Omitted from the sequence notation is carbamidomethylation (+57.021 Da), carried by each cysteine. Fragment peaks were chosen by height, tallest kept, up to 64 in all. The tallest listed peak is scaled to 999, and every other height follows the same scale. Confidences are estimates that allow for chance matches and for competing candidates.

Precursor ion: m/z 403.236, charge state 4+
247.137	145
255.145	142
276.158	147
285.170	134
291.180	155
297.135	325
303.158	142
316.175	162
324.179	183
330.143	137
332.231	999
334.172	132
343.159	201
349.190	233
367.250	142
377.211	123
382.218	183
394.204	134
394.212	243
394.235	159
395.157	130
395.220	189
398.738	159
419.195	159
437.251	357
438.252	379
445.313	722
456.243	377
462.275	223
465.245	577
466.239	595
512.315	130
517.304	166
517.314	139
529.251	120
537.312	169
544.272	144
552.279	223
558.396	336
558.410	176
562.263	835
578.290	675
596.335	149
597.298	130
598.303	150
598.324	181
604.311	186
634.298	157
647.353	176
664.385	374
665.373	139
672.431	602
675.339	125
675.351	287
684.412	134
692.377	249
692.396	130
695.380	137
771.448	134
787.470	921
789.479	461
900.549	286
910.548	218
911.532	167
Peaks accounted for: 332.231 -> y3; 445.313 -> y4; 558.396 -> y5; 672.431 -> y6; 787.470 -> y7; 394.235 -> y7^2+; 900.549 -> y8; 597.298 -> b6; 394.212 -> b4-18; 465.245 -> b5-18; 692.377 -> b7-18; 695.380 -> b13-17^2+; 398.738 -> p-18^4+; 537.312 -> p^3+; 343.159 -> internal-IDN; 456.243 -> internal-NIID
Call: EGKPANIIDNILKGK
Posterior probability: 0.99
PTMs: none
Bonds covered: 7 of 14
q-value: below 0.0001
Source protein: Elongation factor Ts (tsf, A0A3M7L7Q4)
Location: 215-229
Taxon: Chryseobacterium nematophagum
Observed mass: 1608.915 Da
Residues whose order the peaks leave open: E1-N6, K13-K15

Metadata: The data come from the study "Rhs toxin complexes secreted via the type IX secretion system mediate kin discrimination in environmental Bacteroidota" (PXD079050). Material from Chryseobacterium nematophagum was analysed. Sample conditions: material: culture supernatant (secreted proteins); time: overnight culture; extract: TCA precipitation. Enzyme used for proteolysis: trypsin. Which instrument? timsTOF HT.